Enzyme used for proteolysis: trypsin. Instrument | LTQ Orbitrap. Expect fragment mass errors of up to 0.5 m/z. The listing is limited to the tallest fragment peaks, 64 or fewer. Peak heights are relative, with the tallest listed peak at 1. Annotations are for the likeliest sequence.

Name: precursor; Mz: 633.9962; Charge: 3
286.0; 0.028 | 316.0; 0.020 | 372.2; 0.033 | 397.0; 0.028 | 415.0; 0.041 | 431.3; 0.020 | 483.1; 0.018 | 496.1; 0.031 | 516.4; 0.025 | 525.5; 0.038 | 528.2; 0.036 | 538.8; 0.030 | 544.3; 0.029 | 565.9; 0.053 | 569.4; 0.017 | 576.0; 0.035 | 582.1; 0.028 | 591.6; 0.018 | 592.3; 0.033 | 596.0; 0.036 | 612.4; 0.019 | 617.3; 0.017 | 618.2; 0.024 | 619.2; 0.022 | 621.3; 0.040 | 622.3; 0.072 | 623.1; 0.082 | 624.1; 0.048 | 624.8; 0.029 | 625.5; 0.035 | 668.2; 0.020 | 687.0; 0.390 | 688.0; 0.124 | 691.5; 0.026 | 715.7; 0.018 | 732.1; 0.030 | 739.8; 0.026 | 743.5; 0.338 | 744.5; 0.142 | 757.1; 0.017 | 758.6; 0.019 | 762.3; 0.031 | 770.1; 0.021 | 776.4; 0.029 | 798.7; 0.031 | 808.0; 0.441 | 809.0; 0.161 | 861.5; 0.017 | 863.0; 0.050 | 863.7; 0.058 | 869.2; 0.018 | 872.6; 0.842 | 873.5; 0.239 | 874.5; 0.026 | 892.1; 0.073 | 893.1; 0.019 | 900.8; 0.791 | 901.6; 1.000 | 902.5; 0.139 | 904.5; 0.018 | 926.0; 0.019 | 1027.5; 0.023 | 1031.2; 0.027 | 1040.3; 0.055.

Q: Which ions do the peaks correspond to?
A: 286.0: b3 | 372.2: y3 | 516.4: y10++ | 528.2: b5 | 544.3: y5 | 565.9: y11++ | 621.3: b12++ | 687.0: y13++ | 743.5: y14++ | 808.0: y15++ | 872.6: y16++ | 900.8: y17++

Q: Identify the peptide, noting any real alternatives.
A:
1) VGEEIEIVGIAMDGDKPK (secure, 99%)